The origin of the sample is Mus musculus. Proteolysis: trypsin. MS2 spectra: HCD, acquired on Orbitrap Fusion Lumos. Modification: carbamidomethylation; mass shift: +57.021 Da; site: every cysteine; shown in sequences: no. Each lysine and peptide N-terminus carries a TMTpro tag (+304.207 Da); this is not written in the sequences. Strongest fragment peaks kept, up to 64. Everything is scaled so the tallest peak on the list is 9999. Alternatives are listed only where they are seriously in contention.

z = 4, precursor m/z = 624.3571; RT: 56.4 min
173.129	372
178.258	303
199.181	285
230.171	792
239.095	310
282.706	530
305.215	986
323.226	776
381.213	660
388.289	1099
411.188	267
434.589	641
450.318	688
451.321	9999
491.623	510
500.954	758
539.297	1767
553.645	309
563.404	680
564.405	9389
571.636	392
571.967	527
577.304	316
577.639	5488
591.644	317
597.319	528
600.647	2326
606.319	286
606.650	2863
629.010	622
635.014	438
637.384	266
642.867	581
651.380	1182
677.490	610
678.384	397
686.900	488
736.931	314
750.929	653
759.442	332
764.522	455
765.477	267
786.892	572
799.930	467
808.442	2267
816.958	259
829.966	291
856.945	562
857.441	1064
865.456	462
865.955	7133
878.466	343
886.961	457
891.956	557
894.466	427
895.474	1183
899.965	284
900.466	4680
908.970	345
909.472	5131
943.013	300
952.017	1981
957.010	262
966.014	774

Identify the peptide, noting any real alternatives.
RIERELAEAQDDSILK (very strong)

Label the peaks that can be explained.
451.321 y1, 564.405 y2, 282.706 y2^2+, 677.490 y3, 764.522 y4, 651.380 b8^2+, 434.589 b8^3+, 686.900 b9^2+, 750.929 b10^2+, 500.954 b10^3+, 808.442 b11^2+, 539.297 b11^3+, 865.955 b12^2+, 577.639 b12^3+, 909.472 b13^2+, 606.650 b13^3+, 966.014 b14^2+, 952.017 y14-H2O^2+, 642.867 b8-NH3^2+, 678.384 b9-NH3^2+, 799.930 b11-NH3^2+, 856.945 b12-H2O^2+, 857.441 b12-NH3^2+, 900.466 b13-H2O^2+, 957.010 b14-H2O^2+, 305.215 tag ion